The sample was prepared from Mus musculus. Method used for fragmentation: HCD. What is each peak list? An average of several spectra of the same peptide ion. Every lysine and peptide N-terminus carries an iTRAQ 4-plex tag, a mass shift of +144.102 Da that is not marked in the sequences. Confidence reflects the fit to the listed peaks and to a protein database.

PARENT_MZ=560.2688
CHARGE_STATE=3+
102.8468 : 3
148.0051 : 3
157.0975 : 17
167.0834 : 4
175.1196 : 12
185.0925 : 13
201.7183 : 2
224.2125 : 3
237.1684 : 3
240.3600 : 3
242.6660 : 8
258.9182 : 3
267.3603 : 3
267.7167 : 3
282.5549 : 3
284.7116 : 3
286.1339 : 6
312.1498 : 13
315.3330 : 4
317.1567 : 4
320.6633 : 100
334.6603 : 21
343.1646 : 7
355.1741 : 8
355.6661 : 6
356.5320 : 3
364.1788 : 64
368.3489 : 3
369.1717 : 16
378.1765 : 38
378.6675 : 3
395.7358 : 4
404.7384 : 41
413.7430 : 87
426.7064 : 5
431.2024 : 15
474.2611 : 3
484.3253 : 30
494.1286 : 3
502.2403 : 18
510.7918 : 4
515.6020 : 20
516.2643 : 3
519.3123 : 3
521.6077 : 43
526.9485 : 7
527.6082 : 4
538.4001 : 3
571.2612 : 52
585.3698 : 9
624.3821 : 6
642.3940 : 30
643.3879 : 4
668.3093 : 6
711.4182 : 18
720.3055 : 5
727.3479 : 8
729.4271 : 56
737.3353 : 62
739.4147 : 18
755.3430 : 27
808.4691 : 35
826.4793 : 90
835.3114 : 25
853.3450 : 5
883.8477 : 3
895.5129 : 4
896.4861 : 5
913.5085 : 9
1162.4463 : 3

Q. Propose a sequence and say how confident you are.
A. GDNAS[+79.9663]PSPSGTPLVR (very high)

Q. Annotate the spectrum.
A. 157.0975 = int PS-28 | 167.0834 = int PS-18 | 175.1196 = y1 | 185.0925 = int PS | 242.6660 = y4(2+) | 317.1567 = b2 | 343.1646 = int PSGT | 369.1717 = int PSPS | 404.7384 = y8-18(2+) | 413.7430 = y8(2+) | 431.2024 = b3 | 484.3253 = y4 | 502.2403 = b4 | 527.6082 = precursor-98(3+) | 571.2612 = b5-98 | 585.3698 = y5 | 624.3821 = y6-18 | 642.3940 = y6 | 643.3879 = y6 13C | 668.3093 = b6-98 | 711.4182 = y7-18 | 729.4271 = y7 | 755.3430 = b7-98 | 808.4691 = y8-18 | 826.4793 = y8 | 835.3114 = b7-18 | 895.5129 = y9-18 | 896.4861 = y9-17 | 913.5085 = y9

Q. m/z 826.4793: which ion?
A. m/z 826.4793 is labelled y8, which refers to the last 8 residues (PSGTPLVR), charge 1+.

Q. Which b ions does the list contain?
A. b2, b3 and b4.

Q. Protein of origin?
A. Superkiller complex protein 2 (Skic2, Q6NZR5), residues 236 to 250.

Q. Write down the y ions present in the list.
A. y1, y4, y5, y6, y7, y8 and y9.